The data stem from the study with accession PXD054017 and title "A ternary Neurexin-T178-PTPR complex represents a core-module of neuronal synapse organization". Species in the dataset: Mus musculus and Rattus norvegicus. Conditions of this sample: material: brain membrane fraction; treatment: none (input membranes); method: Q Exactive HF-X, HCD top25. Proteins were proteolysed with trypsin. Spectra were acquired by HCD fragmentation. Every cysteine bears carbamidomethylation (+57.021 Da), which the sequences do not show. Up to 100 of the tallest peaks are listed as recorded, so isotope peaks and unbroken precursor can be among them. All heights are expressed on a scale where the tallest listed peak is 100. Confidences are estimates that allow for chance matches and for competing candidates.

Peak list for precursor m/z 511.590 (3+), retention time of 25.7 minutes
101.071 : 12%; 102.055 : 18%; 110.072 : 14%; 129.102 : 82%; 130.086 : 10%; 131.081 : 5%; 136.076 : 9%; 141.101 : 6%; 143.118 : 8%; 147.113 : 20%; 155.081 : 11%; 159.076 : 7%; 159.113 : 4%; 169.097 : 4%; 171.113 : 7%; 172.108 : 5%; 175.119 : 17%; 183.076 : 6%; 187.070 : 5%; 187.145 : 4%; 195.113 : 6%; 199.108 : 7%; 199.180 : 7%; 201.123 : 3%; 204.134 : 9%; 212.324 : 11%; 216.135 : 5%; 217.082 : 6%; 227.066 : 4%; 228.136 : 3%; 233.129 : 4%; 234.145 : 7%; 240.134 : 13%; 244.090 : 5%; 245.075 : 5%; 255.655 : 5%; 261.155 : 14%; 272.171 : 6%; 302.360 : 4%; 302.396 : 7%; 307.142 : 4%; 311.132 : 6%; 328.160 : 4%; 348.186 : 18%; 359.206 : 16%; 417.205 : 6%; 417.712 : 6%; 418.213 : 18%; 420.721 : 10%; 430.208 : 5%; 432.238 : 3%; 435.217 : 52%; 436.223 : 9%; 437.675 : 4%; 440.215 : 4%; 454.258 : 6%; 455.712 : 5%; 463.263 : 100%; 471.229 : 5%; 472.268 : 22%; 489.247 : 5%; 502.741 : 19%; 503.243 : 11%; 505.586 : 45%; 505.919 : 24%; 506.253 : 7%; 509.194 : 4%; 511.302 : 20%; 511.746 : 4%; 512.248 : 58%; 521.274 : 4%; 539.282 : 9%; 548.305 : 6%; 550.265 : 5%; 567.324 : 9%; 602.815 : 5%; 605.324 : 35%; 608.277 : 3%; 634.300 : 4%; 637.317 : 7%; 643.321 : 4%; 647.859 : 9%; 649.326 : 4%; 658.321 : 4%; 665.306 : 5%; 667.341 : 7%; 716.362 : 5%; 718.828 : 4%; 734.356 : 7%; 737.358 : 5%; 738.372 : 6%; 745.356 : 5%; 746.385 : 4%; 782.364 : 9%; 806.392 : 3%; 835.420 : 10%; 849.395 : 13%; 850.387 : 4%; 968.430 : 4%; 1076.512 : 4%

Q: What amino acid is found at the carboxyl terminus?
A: Residue: lysine (K).

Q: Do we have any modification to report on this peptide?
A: No, none to report.

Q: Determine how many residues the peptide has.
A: 15 residues in total.

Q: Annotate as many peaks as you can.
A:
- y1 +K, 147.113
- y2 +G, 204.134
- y3 +G, 261.155
- y3^2+, 131.081
- y4 +S, 348.186
- y5 +S, 435.217
- y6 +I, 548.305
- y7 +G, 605.324
- y8 +E, 734.356
- y9 +D, 849.395
- y11 +VQ, 1076.512
- y12^2+ +K, 602.815
- y13^2+ +E, 667.341
- b13^2+, 665.306
- y1-H2O, 129.102
- y1-NH3, 130.086
- y5-H2O, 417.205
- y8-H2O, 716.362
- y13-H2O^2+, 658.321
- b2-NH3, 183.076
- b3-H2O, 311.132
- b4-NH3, 440.215
- b5-NH3, 539.282
- b7-NH3, 782.364
- b8-H2O^2+, 455.712
- b9-NH3, 968.430
- a1, 101.071
- a2, 172.108
- precursor-H2O^3+, 505.586
- Imm-E, 102.055
- y5 13C, 436.223
- precursor-H2O^3+ 13C, 505.919
- precursor-H2O^3+ 13C2, 506.253
- y9 13C, 850.387

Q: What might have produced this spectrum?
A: {"QAEKVQDEGISSGGK": "very strong, 99%"}

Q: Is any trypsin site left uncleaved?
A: 1, namely after K4.

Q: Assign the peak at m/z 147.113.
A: The identity of the m/z 147.113 peak is y1: the last residue (K), charge 1+.